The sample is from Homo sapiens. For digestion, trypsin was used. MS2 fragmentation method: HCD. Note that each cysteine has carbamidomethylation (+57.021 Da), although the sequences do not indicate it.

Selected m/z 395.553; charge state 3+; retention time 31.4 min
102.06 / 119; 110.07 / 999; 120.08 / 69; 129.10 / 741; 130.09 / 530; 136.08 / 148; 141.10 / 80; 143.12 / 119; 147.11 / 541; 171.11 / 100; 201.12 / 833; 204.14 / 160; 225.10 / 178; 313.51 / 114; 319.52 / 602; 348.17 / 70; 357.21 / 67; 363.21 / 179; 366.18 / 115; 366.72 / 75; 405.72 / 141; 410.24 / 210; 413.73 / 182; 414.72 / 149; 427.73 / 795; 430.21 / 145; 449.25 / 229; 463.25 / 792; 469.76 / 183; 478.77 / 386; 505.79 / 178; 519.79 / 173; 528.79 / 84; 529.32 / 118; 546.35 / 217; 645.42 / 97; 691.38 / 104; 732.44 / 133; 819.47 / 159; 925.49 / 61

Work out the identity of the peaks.
110.07 -> imm. H, 129.10 -> y1-H2O, 130.09 -> y1-NH3, 147.11 -> y1, 201.12 -> a2, 204.14 -> y2, 225.10 -> int. HS, 319.52 -> y9+++, 348.17 -> b3-H2O, 357.21 -> y10+++, 366.18 -> b3, 366.72 -> y7++, 410.24 -> y8++, 469.76 -> y9-H2O++, 478.77 -> y9++, 529.32 -> y5-NH3, 732.44 -> y7, 819.47 -> y8

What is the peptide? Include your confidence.
DIHSSVSRVGK
Estimated probability: 0.99